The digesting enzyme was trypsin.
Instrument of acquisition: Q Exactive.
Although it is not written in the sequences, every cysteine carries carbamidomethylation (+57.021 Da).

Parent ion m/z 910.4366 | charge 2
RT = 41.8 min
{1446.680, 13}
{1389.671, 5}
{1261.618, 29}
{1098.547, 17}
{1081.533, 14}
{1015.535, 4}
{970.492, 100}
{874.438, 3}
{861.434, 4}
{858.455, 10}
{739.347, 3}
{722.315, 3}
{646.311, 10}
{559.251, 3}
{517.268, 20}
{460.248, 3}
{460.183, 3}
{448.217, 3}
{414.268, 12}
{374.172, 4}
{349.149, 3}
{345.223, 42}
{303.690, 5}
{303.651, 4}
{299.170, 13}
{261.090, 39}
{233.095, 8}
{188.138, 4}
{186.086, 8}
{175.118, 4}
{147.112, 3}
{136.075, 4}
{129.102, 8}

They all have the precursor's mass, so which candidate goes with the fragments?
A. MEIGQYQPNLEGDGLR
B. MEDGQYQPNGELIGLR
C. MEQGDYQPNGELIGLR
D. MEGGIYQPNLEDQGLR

A. Looking at matched b and y ions, we get 14 for A, 3 for B, 3 for C and 3 for D.

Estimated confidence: 0.99
Peak labels: 136.08 = imm. Y, 175.12 = y1, 186.09 = int GQ, 233.10 = a2, 261.09 = b2, 299.17 = int IGQ, 345.22 = y3, 349.15 = int GQY, 374.17 = b3, 460.25 = y4, 517.27 = y5, 559.25 = b5, 646.31 = y6, 722.32 = b6, 970.49 = y9, 1081.53 = y10-NH3, 1098.55 = y10, 1261.62 = y11, 1389.67 = y12, 1446.68 = y13